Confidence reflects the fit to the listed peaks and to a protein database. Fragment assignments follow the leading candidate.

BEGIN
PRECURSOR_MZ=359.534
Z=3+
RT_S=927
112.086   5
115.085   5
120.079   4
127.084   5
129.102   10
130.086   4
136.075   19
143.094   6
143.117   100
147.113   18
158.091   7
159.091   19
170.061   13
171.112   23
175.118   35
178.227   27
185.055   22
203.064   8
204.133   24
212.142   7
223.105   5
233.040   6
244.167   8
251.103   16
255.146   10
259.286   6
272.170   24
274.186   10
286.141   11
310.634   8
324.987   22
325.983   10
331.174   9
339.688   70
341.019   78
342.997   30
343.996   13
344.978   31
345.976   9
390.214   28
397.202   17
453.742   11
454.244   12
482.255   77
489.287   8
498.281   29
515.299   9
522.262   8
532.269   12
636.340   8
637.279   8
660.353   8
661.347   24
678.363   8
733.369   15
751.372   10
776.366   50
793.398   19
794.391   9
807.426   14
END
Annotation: y1 +R = 175.118, y2 +P = 272.170, y4 +SR = 515.299, y5 +Y = 678.363, y5(2+) = 339.688, y6 +D = 793.398, y6(2+) = 397.202, y7(2+) +I = 453.742, y8(2+) +G = 482.255, b2 +IG = 171.112, y1-17 = 158.091, y2-17 = 255.146, y4-17 = 498.281, y5-18 = 660.353, y5-17 = 661.347, y5-17(2+) = 331.174, y6-17 = 776.366, a2 = 143.117, internal-YS = 251.103, internal-GID = 286.141, imm(R-17) = 112.086, imm(Y) = 136.075, y7(2+) iso1 = 454.244
Call: IGIDYSRPR - 0.99
Mods: none; Molecular formula: C47H77N15O14; Calculated mass: 1075.5774 Da; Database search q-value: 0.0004; Order not fixed by the main ion series: S6-R7

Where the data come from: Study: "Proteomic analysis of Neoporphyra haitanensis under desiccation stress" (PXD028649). The sample analysed here came from Pyropia haitanensis. The sample: material: thalli; treatment: desiccation to 5% relative water content. Proteins were digested with trypsin. Acquired on Orbitrap Fusion Lumos with HCD.